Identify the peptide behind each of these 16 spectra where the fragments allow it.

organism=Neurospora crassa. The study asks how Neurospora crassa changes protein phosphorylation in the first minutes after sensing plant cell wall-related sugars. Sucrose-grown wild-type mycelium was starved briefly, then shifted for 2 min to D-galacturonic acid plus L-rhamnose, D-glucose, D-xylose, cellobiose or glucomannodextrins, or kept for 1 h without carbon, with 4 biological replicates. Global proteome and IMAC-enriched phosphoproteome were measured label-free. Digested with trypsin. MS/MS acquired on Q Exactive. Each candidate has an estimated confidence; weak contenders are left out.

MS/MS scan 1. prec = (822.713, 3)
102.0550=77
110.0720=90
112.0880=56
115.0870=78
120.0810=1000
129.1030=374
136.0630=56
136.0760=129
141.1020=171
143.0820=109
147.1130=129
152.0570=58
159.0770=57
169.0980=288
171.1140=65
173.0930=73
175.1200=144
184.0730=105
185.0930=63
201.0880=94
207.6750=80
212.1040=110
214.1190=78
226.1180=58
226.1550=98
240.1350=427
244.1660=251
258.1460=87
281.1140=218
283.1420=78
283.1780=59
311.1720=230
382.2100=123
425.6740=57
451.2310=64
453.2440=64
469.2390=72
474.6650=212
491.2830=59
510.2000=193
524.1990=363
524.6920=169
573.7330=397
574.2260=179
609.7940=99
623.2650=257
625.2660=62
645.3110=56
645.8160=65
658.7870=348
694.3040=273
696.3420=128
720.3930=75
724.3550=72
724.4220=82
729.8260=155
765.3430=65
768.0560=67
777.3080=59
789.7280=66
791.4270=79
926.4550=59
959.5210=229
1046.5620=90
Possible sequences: no peptide assigned

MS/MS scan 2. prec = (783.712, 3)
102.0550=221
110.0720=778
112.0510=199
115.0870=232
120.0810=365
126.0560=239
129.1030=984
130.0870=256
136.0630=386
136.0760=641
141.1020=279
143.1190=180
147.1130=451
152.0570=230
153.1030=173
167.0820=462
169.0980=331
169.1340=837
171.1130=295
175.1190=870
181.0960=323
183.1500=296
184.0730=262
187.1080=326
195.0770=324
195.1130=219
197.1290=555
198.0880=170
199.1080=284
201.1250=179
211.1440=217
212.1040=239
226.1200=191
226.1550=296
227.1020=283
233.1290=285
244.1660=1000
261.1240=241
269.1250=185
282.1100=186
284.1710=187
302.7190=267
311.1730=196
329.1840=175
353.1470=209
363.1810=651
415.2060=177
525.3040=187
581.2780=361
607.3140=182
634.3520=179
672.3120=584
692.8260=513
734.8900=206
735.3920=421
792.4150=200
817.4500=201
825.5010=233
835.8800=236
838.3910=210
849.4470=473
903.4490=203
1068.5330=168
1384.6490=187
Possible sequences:
1) IGGTIIRNPPASDTDAVES[Phospho]EPK at M+2 65%
2) IGGTIIRNPPASDT[Phospho]DAVESEPK at M+2 10%
3) IGGTIIRNPPAS[Phospho]DTDAVESEPK at M+2 10%
These differ only in where the modification sits.
Protein: Na/H antiporter (NCU01724, Q1K4T7)
Labelled peaks (best match):
102.0550 → immonium E
129.1030 → y1-H2O
130.0870 → y1-NH3
143.1190 → a2
147.1130 → y1
153.1030 → b2-H2O
171.1130 → b2
187.1080 → y3²⁺
226.1550 → y2-H2O
244.1660 → y2
311.1730 → b4-H2O
329.1840 → b4
825.5010 → b8
1068.5330 → y21-H3PO4²⁺

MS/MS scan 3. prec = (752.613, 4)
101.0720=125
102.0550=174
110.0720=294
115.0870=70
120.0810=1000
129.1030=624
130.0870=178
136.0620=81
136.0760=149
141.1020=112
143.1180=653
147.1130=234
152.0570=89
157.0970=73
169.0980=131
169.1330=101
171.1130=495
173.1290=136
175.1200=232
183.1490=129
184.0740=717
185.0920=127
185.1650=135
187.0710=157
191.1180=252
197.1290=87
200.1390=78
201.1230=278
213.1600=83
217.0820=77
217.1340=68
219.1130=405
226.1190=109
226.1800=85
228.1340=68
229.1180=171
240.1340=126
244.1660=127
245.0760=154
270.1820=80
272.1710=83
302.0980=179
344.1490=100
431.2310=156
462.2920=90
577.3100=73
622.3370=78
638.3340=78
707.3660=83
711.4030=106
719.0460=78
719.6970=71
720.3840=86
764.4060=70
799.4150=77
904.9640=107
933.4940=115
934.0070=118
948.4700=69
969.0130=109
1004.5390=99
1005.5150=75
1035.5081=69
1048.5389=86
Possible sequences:
1) AVVEDEGISLSPDS[Phospho]PKKTEHTEDLTTK at M+1 50%
2) AVVEDEGISLS[Phospho]PDSPKKTEHTEDLTTK at M+1 35%
3) something unlisted 15%
These differ only in where the modification sits.
Protein: AMP-activated protein kinase glycogen-binding domain-containing protein (NCU06247, Q7SBR0)
Labelled peaks (best match):
102.0550 → immonium E
110.0720 → immonium H
129.1030 → y1-H2O
130.0870 → y1-NH3
143.1180 → a2
147.1130 → y1
171.1130 → b2
270.1820 → b3
302.0980 → internal DEG
462.2920 → y4
707.3660 → y12-NH3²⁺
764.4060 → y13²⁺
904.9640 → y16-H3PO4²⁺
948.4700 → y17-H3PO4²⁺
1048.5389 → y19-H3PO4²⁺

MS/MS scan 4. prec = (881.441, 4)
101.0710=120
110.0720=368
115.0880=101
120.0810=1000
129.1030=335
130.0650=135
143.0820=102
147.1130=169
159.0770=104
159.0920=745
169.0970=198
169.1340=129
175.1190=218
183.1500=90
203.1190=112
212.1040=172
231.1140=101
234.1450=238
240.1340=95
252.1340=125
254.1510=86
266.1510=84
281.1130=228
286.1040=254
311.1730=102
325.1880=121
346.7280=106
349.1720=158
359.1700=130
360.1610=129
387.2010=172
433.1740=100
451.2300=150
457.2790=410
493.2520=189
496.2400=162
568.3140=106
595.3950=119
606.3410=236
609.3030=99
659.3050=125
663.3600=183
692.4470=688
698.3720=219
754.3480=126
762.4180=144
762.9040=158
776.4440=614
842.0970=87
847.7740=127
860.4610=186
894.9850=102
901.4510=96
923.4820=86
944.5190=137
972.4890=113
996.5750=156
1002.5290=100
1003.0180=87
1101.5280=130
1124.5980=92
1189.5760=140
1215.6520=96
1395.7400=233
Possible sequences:
1) AAAAAHIGLPATSTWGTGS[Phospho]PVGAPASGSPWKQPAAAK at M+2 90%
Mods: phosphorylation on S19; Backbone bonds with an ion: 12 of 36; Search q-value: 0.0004; Protein: GYF domain-containing protein (NCU09657, Q7S266)
Labelled peaks:
101.0710 → immonium Q
110.0720 → immonium H
115.0880 → a2
129.1030 → y1-H2O
143.0820 → b2
147.1130 → y1
159.0920 → immonium W
240.1340 → internal APA
254.1510 → internal PVG
311.1730 → internal PAAA
325.1880 → internal PVGA
457.2790 → y5
493.2520 → b6
568.3140 → y6-NH3
606.3410 → b7
663.3600 → b8
698.3720 → y14²⁺
776.4440 → b9
860.4610 → y18²⁺
894.9850 → y19-H3PO4²⁺
923.4820 → y20-H3PO4²⁺
944.5190 → b11
972.4890 → y20²⁺
996.5750 → y9
1002.5290 → y22-H3PO4²⁺
1215.6520 → b14-H2O
1395.7400 → y14

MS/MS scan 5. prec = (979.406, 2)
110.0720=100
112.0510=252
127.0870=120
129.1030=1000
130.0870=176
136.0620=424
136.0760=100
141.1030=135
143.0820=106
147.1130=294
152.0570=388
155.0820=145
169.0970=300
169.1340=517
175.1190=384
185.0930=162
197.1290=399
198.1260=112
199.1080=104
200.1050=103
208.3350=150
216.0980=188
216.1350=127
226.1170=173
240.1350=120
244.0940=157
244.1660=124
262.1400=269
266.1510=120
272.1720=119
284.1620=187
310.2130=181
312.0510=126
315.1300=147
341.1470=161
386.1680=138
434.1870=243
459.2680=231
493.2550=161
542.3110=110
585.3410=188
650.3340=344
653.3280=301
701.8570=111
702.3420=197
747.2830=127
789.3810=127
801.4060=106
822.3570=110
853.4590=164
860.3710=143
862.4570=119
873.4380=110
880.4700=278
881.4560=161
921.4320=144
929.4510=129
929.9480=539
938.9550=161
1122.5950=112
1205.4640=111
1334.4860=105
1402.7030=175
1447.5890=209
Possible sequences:
1) KSPVLEDDDLES[Phospho]DGDDK at M+1 99%
Mods: phosphorylation on S12; Backbone bonds with an ion: 4 of 16; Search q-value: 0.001; Protein: DNA topoisomerase 2 (NCU06338, V5IMJ3)
Labelled peaks:
129.1030 → y1-H2O
130.0870 → y1-NH3
147.1130 → y1
198.1260 → b2-H2O
199.1080 → b2-NH3
216.1350 → b2
262.1400 → y2
434.1870 → y4
747.2830 → y7-H3PO4
822.3570 → y15-H3PO4²⁺
860.3710 → y8-H3PO4
1205.4640 → y11-H3PO4
1334.4860 → y12-H3PO4
1447.5890 → y13-H3PO4

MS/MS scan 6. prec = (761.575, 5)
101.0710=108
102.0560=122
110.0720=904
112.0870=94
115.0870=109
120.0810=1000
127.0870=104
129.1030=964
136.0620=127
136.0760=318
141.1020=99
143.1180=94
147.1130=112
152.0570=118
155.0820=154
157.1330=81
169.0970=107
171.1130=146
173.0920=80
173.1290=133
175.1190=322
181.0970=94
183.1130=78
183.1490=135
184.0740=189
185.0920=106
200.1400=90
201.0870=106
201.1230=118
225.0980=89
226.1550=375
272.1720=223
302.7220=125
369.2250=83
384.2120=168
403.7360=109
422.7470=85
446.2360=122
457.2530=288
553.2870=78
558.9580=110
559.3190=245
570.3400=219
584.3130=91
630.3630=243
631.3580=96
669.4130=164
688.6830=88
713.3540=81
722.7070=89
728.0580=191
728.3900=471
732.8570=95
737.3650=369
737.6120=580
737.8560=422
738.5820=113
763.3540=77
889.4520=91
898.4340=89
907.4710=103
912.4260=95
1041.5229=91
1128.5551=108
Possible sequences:
1) KAESPLSDAAASPKPTAPGPSSPGPKENS[Phospho]PTHALSSPR at M+2 30%
2) KAESPLSDAAASPKPTAPGPSS[Phospho]PGPKENSPTHALSSPR at M+2 10%
3) something unlisted 60%
These differ only in where the modification sits.
Labelled peaks (best match):
102.0560 → immonium E
110.0720 → immonium H
112.0870 → immonium R-NH3
175.1190 → y1
183.1130 → b2-NH3
200.1400 → b2
272.1720 → y2
384.2120 → y7²⁺
446.2360 → y4
559.3190 → y5
630.3630 → y6
912.4260 → y17-H2O²⁺
1041.5229 → b11
1128.5551 → b12

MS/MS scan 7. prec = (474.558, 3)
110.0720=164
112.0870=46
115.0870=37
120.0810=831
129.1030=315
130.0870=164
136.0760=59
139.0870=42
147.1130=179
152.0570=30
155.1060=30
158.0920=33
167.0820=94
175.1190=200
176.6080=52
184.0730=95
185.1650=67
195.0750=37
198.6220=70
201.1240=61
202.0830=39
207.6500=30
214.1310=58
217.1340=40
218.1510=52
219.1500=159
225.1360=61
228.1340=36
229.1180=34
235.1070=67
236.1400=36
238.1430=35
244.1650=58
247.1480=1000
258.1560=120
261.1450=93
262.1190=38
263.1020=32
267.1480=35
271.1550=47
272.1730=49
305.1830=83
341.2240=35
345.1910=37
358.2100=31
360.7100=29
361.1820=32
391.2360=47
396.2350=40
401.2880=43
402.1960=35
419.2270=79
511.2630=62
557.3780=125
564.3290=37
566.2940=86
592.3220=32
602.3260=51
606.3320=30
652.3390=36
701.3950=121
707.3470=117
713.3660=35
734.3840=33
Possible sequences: no peptide assigned

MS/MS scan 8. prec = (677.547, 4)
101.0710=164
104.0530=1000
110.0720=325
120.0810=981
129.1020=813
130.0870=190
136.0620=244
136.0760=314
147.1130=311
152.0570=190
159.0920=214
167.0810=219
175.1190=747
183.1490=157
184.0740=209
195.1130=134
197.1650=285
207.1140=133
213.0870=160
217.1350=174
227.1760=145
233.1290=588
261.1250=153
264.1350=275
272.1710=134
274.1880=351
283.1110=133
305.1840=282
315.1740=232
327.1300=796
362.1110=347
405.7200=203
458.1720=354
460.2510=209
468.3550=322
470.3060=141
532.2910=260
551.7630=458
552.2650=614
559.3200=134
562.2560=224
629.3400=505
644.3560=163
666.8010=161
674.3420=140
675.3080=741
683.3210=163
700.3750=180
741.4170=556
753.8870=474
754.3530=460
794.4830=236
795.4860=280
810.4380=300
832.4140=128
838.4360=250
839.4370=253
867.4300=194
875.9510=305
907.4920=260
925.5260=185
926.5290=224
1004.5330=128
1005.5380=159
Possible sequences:
1) FS[Phospho]SASHNQHPMVSPSNM[Oxidation]AAPPYPR at M+1 20%
2) FSSASHNQHPM[Oxidation]VS[Phospho]PSNMAAPPYPR at M+1 10%
3) FS[Phospho]SASHNQHPM[Oxidation]VSPSNMAAPPYPR at M+1 10%
4) FSS[Phospho]ASHNQHPM[Oxidation]VSPSNMAAPPYPR at M+1 5%
5) something unlisted 55%
These differ only in where the modification sits.
Labelled peaks (best match):
101.0710 → immonium Q
104.0530 → immonium M
110.0720 → immonium H
120.0810 → immonium F
136.0760 → immonium Y
175.1190 → y1
272.1710 → y2
315.1740 → y5²⁺
532.2910 → y4
629.3400 → y5
700.3750 → y6

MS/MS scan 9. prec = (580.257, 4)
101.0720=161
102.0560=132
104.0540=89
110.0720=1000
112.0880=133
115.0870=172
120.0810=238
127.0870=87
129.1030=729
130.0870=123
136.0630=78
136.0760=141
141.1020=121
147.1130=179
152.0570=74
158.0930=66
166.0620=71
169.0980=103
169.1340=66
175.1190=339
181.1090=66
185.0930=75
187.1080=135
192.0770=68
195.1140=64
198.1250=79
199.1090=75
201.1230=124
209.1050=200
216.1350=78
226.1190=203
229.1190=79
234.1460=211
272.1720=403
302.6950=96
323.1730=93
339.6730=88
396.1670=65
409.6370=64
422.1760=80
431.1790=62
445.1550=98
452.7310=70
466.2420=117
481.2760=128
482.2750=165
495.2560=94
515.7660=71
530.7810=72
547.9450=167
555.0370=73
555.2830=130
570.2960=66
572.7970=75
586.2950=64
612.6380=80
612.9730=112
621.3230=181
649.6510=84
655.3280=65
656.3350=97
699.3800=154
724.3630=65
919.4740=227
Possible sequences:
1) AHS[Phospho]FNHDVEMQELPRPDSK at M+1 90%
Mods: phosphorylation on S3; Backbone bonds with an ion: 5 of 18; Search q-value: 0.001; Protein: Phospholipase D1 (NCU03955, Q7RZB3)
Labelled peaks:
101.0720 → immonium Q
102.0560 → immonium E
104.0540 → immonium M
110.0720 → immonium H
112.0880 → immonium R-NH3
120.0810 → immonium F
129.1030 → y1-H2O
130.0870 → y1-NH3
147.1130 → y1
181.1090 → a2
209.1050 → b2
216.1350 → y2-H2O
234.1460 → y2
396.1670 → b7-H3PO4²⁺
445.1550 → b7²⁺
466.2420 → internal PRPD
699.3800 → y6

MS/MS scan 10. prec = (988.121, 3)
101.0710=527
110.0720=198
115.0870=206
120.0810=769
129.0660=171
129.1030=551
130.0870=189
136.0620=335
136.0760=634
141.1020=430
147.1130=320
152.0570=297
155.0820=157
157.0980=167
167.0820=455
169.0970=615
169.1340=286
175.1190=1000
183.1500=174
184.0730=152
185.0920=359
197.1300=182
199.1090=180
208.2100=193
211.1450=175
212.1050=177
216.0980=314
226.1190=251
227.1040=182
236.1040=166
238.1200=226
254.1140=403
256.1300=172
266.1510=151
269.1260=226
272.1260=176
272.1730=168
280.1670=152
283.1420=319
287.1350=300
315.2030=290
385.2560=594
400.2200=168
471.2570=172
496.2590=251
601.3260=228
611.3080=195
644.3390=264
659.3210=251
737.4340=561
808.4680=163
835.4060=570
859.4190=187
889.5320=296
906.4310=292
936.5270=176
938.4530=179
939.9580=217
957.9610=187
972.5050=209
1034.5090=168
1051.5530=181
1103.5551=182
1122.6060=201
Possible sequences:
1) ASQLASS[Phospho]PLFYEPSSPAN[Deamidated]GAAPVS[Phospho]SPLR 45%
2) ASQLASSPLFYEPSS[Phospho]PANGAAPVSS[Phospho]PLR at M+1 15%
3) ASQLASS[Phospho]PLFYEPSSPANGAAPVSS[Phospho]PLR at M+1 15%
4) something unlisted 25%
Labelled peaks (best match):
101.0710 → immonium Q
120.0810 → immonium F
136.0760 → immonium Y
175.1190 → y1
238.1200 → internal SPA-H2O
254.1140 → internal PSS-H2O
256.1300 → internal SPA
269.1260 → b3-H2O
272.1260 → internal PSS
287.1350 → b3
385.2560 → y3
400.2200 → b4
471.2570 → b5
659.3210 → y13²⁺
737.4340 → y7-H3PO4
808.4680 → y8-H3PO4
835.4060 → y7
936.5270 → y10-H3PO4
1034.5090 → y10
1051.5530 → y11-H3PO4

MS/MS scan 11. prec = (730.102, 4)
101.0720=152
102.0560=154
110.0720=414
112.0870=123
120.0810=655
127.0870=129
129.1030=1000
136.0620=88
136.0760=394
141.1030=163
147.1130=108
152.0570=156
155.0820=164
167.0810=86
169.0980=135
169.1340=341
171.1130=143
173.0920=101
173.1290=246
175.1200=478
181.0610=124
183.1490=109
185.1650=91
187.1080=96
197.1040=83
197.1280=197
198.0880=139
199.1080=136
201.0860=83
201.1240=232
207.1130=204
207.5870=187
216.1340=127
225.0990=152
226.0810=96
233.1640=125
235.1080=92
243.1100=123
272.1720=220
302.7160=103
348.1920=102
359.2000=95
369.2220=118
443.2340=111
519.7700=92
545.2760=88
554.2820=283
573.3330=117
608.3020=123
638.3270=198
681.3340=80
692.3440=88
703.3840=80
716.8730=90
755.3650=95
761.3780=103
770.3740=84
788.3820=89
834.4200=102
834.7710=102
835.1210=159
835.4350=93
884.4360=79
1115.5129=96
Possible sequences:
1) ATSQRPSISGGSSKPTPAS[Phospho]PSGSHTISPR at M+2 40%
2) something unlisted 60%
Labelled peaks:
101.0720 → immonium Q
110.0720 → immonium H
112.0870 → immonium R-NH3
155.0820 → b2-H2O
173.0920 → b2
175.1200 → y1
272.1720 → y2
359.2000 → y3
519.7700 → y10²⁺
554.2820 → y11-H3PO4²⁺
573.3330 → y5
638.3270 → y13-H3PO4²⁺

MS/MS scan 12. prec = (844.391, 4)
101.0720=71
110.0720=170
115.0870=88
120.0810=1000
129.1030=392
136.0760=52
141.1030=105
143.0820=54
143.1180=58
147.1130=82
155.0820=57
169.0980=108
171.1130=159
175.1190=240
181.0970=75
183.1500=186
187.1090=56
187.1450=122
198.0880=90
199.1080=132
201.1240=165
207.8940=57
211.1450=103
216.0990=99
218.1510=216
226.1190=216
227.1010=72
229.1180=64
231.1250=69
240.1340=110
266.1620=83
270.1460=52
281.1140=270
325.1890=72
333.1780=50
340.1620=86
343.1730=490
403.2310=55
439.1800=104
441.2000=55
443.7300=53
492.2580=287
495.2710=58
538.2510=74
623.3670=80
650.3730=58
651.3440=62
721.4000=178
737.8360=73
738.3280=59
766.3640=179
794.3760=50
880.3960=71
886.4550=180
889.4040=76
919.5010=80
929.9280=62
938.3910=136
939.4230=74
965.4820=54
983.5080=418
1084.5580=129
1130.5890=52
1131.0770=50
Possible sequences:
1) KHTGAKPVDGDDS[Phospho]SDIGDVAGSVTPPEDVLDAK at M+2 45%
2) KHTGAKPVDGDDSS[Phospho]DIGDVAGSVTPPEDVLDAK at M+2 45%
These differ only in where the modification sits.
Protein: Calcium-transporting ATPase (pmr-1, Q1K905)
Labelled peaks (best match):
110.0720 → immonium H
129.1030 → y1-H2O
147.1130 → y1
198.0880 → internal AGS-H2O
201.1240 → y2-NH3
216.0990 → internal AGS
218.1510 → y2
266.1620 → b2
333.1780 → y3
441.2000 → internal PEDV
443.7300 → y8²⁺
492.2580 → y9²⁺
495.2710 → b5
538.2510 → internal PPEDV
623.3670 → b6
886.4550 → y8
889.4040 → b18-H3PO4²⁺
938.3910 → b18²⁺
983.5080 → y9
1084.5580 → y10

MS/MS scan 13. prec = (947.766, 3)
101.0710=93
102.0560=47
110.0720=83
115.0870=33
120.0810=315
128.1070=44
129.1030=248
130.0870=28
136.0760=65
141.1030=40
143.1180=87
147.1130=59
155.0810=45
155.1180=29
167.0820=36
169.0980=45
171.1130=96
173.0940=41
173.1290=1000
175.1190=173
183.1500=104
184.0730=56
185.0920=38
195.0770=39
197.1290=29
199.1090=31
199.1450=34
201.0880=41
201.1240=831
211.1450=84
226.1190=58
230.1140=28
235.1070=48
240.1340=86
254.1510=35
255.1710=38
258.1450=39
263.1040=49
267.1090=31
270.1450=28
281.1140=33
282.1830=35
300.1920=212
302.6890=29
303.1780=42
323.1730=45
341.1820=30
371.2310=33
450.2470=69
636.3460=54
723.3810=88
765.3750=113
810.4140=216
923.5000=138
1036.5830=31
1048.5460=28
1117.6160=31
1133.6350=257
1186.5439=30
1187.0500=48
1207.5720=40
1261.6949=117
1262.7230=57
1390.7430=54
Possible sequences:
1) TVVASS[Phospho]NNSEDEHEGAPLLSSSVFQR at M+1 40%
2) TVVAS[Phospho]SNNSEDEHEGAPLLSSSVFQR at M+1 30%
3) TVVASSNNS[Phospho]EDEHEGAPLLSSSVFQR at M+1 30%
These differ only in where the modification sits.
Protein: CorA family metal ion transporter (NCU03312, Q7SEN2)
Labelled peaks (best match):
101.0710 → immonium Q
102.0560 → immonium E
110.0720 → immonium H
120.0810 → immonium F
141.1030 → internal AP-CO
143.1180 → internal VA-CO
169.0980 → internal AP
171.1130 → internal VA
173.1290 → a2
175.1190 → y1
183.1500 → internal PL-CO
199.1450 → internal VV
201.1240 → b2
211.1450 → internal PL
226.1190 → internal GAP
240.1340 → internal VAS-H2O
258.1450 → internal VAS
267.1090 → internal EH
282.1830 → b3-H2O
300.1920 → b3
303.1780 → y2
371.2310 → b4
450.2470 → y3
636.3460 → y5
723.3810 → y6
810.4140 → y7
923.5000 → y8
1036.5830 → y9
1133.6350 → y10
1186.5439 → y22-H3PO4²⁺
1187.0500 → y22-H3PO4²⁺ iso1
1261.6949 → y12
1390.7430 → y13

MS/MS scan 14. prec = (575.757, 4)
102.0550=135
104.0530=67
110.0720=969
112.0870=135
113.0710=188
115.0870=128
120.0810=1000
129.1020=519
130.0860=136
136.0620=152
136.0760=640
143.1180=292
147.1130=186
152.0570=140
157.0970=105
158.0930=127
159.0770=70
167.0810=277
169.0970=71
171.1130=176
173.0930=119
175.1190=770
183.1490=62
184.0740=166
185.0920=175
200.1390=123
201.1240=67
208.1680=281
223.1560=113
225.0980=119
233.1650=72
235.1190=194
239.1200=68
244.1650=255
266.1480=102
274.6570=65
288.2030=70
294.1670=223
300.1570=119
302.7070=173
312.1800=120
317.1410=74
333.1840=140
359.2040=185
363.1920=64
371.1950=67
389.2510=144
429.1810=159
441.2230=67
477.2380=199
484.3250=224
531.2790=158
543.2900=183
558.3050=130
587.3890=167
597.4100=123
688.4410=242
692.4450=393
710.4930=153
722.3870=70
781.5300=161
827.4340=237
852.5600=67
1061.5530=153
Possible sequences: no confident match

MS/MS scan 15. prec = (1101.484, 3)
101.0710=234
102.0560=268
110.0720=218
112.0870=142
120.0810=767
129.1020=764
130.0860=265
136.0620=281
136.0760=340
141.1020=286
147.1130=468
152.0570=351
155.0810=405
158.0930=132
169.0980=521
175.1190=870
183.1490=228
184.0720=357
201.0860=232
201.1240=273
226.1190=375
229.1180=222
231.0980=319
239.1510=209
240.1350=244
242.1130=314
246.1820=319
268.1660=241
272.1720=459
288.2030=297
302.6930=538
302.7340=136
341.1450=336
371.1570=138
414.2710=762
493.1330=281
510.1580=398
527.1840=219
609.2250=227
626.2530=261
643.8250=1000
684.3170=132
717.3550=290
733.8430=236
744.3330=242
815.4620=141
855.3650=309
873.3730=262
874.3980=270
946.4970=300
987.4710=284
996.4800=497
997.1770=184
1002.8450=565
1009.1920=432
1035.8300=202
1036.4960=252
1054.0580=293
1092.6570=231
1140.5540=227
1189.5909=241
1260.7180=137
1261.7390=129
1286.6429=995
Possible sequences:
1) GGS[Phospho]NNDVNNVEVESATEAFPGADMGSKEPAVK at M+2 60%
2) GGSNNDVNNVEVES[Phospho]ATEAFPGADMGSKEPAVK at M+2 15%
3) GGSNNDVNNVEVESAT[Phospho]EAFPGADMGSKEPAVK at M+2 10%
These differ only in where the modification sits.
Protein: VASt domain-containing protein (NCU06999, V5IMX1)
Labelled peaks (best match):
102.0560 → immonium E
120.0810 → immonium F
129.1020 → y1-H2O
130.0860 → y1-NH3
147.1130 → y1
184.0720 → b3-H3PO4
226.1190 → internal PGA
246.1820 → y2
268.1660 → internal PAV
341.1450 → internal PGAD
414.2710 → y4
527.1840 → b6-H3PO4
626.2530 → b7-H3PO4
643.8250 → y13²⁺
717.3550 → y14²⁺
815.4620 → y8
946.4970 → y9
1189.5909 → y12
1286.6429 → y13

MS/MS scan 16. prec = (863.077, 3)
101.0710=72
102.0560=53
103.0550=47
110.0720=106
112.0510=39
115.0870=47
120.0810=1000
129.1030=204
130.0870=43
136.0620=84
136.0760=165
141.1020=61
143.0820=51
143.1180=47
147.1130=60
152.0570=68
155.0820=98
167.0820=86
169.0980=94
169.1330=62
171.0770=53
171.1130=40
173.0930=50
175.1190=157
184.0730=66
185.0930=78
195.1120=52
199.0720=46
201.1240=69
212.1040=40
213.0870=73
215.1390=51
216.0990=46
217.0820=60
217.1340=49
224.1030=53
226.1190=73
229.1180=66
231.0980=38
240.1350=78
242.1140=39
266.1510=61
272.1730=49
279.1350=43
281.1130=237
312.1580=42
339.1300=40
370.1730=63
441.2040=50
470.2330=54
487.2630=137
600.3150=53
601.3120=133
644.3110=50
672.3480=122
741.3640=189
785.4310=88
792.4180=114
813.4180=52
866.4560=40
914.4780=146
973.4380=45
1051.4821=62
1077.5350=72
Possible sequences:
1) IDAPS[Phospho]VVTIEPPHVSGSGYPSSPGR at M+1 25%
2) IDAPSVVT[Phospho]IEPPHVSGSGYPSSPGR at M+1 10%
3) something unlisted 65%
These differ only in where the modification sits.
Labelled peaks (best match):
102.0560 → immonium E
110.0720 → immonium H
136.0760 → immonium Y
175.1190 → y1
201.1240 → a2
229.1180 → b2
600.3150 → y6
644.3110 → y13²⁺
741.3640 → y15²⁺
1051.4821 → y11